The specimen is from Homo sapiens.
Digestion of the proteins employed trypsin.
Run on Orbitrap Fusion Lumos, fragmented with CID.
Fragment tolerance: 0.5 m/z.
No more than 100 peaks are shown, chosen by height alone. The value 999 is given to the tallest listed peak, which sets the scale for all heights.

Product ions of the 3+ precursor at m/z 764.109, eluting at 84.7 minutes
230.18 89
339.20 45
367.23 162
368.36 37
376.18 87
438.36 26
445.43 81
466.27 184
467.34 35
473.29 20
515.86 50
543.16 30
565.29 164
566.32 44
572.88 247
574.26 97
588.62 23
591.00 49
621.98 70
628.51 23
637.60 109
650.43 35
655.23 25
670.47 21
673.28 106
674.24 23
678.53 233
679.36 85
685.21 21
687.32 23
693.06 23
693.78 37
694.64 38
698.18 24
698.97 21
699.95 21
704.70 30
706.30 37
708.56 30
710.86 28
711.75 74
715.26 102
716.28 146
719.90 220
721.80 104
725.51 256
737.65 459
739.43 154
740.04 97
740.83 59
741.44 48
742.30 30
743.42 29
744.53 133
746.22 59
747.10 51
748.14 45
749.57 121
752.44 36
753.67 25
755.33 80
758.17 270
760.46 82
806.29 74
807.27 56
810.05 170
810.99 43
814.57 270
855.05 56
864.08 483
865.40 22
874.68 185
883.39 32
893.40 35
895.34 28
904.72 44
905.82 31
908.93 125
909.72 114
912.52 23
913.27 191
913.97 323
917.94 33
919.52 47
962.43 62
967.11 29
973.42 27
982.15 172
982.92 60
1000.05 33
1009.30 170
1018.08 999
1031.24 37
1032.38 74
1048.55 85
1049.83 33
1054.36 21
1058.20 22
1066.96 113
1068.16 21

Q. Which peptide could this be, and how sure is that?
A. (+229.16)-HVVLGAIENK(+229.16)VES(+79.97)K(+229.16) (confidence 99%)

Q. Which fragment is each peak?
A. y13-H3PO4++ = 913.97, y11-H3PO4++ = 814.57, b9-H2O++ or y6-H3PO4++ = 572.88, b4 = 678.53, y12++ = 913.27, b12++ = 874.68, b2 = 466.27, b11++ = 810.05, b3 = 565.29, b1 = 367.23, b13-H3PO4++ = 908.93, y7-H3PO4++ = 637.60, y4-H3PO4 = 673.28, y3-H3PO4 = 574.26, y1 = 376.18, b4 M+1 = 679.36, b8 = 1048.55, b10++ = 760.46, y2-H3PO4 = 445.43, b7 = 919.52, a1 = 339.20, b3 M+1 = 566.32, b2 M+1 = 467.34, y4-H3PO4 M+1 = 674.24

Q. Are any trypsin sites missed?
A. Missed after K10; count 1.

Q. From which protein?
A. N-alpha-acetyltransferase 10 (NAA10, P41227), residues 170 to 183.

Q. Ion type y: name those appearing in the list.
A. y1 and y12.